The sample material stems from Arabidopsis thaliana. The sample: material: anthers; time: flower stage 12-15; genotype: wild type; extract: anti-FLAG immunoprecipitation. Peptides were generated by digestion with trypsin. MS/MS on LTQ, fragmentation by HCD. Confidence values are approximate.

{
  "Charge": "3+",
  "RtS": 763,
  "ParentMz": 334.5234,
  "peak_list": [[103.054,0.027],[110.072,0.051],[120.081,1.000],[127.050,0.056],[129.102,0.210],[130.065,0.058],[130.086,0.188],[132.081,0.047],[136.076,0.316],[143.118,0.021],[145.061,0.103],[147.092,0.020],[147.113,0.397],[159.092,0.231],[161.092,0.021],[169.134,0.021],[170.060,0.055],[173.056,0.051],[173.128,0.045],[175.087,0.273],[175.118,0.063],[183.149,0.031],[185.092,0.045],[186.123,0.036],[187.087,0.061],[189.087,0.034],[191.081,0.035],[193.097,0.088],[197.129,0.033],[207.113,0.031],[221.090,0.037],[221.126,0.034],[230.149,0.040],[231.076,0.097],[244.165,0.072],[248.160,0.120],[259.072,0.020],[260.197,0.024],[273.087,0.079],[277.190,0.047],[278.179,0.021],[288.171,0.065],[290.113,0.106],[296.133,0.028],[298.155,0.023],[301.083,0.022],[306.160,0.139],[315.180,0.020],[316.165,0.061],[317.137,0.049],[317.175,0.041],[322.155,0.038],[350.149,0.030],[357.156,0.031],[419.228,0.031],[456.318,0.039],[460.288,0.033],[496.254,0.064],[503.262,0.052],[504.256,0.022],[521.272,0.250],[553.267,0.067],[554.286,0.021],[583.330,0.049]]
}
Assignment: VGYVGHITR [35%]
Fragment annotation:
110.07 → imm H
129.10 → a2
136.08 → imm Y
175.12 → y1
186.12 → y3-H2O²⁺
298.16 → b6-H2O²⁺
419.23 → b4
583.33 → y5